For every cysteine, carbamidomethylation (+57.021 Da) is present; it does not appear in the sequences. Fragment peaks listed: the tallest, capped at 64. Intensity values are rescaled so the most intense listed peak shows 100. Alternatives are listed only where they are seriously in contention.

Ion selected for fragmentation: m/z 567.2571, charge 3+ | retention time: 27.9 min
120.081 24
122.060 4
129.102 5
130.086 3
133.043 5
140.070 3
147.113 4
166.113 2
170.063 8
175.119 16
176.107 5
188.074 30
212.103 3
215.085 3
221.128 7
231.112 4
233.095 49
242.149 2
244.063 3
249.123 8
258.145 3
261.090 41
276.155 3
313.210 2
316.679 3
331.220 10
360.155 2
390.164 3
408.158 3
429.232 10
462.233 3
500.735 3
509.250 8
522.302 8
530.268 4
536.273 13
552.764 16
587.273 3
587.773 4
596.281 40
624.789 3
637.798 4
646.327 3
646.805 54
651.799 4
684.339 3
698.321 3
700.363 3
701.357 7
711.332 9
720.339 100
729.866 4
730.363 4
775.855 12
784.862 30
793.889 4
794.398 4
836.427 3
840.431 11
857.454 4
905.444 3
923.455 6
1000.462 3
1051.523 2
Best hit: no confident match
Precursor neutral mass: 1698.749 Da

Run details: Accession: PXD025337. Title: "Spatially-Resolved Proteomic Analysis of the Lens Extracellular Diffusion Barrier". The sample analysed here came from Bos taurus. Experimental condition: material: lens cortex (laser capture microdissected). The protease used was trypsin. Fragmentation: HCD; instrument: Q Exactive Plus.